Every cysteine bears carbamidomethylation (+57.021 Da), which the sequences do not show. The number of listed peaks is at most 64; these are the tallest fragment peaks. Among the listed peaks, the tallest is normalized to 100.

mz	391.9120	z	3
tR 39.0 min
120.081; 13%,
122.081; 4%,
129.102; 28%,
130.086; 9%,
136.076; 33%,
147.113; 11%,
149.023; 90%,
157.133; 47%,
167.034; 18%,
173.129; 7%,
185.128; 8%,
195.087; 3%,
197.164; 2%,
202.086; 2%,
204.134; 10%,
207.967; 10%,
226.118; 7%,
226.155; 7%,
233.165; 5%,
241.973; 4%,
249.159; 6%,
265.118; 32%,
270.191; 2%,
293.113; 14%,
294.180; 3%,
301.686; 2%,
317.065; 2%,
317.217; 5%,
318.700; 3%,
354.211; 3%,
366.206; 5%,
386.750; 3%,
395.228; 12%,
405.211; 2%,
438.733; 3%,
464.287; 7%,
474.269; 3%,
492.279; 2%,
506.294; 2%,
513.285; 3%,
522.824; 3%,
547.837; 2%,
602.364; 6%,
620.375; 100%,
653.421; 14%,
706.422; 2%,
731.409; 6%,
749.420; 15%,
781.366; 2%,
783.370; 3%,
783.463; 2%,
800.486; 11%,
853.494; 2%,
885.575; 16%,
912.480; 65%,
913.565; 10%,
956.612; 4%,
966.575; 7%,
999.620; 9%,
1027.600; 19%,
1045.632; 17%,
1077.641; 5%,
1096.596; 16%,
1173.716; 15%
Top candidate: RLLNRFLNK
Posterior probability: 90%
Lower-ranked matches: n/a
Formula: C53H92N18O12
Monoisotopic mass: 1172.7142 Da
Precursor mass error: -0.0 ppm
Share of listed intensity explained: 21%
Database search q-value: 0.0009
Protein: Cytoplasmic aconitate hydratase (ACO1, P21399)
Protein's organism: Homo sapiens
Residues whose order the peaks leave open: R1-L2, L3-N4
Fragment assignments: y1 (147.113), b2 (270.191), b4++ (249.159), b5 (653.421), b6 (800.486), b7 (913.565), b8 (1027.600), y1-H2O (129.102), y1-NH3 (130.086), b5-NH3++ (318.700), b6-NH3 (783.463), a7 (885.575), a8 (999.620), prec (1173.716), imm F (120.081)

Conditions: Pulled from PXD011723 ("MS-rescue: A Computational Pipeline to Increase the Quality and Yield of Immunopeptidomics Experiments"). In terms of species, the sample is from Homo sapiens. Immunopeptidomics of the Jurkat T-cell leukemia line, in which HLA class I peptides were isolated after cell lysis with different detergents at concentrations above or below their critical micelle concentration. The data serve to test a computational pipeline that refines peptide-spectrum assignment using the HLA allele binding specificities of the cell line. The samples were not digested with a protease. Acquisition was done on Orbitrap Fusion Lumos.